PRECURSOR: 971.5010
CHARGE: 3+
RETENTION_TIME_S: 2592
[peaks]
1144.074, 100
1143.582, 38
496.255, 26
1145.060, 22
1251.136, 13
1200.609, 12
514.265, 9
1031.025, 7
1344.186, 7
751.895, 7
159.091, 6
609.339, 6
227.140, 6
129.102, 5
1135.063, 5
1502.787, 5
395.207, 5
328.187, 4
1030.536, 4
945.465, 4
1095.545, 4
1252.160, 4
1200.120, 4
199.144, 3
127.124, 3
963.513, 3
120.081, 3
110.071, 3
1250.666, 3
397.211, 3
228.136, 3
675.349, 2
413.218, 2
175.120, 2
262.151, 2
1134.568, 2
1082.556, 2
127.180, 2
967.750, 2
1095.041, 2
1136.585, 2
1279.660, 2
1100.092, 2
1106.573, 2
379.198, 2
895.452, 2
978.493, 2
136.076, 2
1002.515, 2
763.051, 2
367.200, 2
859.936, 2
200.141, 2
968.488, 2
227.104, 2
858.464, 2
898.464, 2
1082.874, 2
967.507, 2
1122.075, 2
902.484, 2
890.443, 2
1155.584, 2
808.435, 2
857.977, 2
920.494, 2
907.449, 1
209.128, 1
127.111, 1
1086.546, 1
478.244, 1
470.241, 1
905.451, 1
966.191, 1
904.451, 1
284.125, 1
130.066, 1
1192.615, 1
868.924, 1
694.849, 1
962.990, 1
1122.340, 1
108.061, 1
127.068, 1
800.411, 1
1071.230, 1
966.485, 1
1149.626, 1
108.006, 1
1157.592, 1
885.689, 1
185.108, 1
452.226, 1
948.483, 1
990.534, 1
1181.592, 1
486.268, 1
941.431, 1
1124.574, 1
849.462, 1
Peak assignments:
159.09	Imm-W
175.12	y1
199.14	a2
209.13	b2-H2O
227.14	b2
262.15	y2
284.13	internal-PEG
395.21	b3-H2O
397.21	internal-LPEG
413.22	b3
486.27	a4
496.26	b4-H2O
514.27	b4
609.34	b5-H2O
675.35	y6
694.85	y13^2
945.47	y18^2
1030.54	y20^2
1086.55	y21-NH3^2
1095.04	y21^2
1095.55	y21^2 iso1
1106.57	b10-H2O
1134.57	y22-H2O^2
1135.06	y22-NH3^2
1143.58	y22^2
1144.07	y22^2 iso1
1200.12	y23^2
1200.61	y11-NH3
Ranking:
  (+26.02)-LSWTLPEGITATVEGNQLSVDRAGESR | 0.40
  none of these | 0.60
Neutral mass: 2911.481 Da

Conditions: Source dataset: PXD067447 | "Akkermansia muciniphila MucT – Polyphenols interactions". The sample material stems from Akkermansia muciniphila ATCC BAA-835. Sample details: strain: MucT (ATCC BAA-835); material: cells; medium: basal medium; treatment: vehicle control; time: 12 h. The protease used was trypsin. Data were collected with HCD fragmentation on Orbitrap Exploris 480.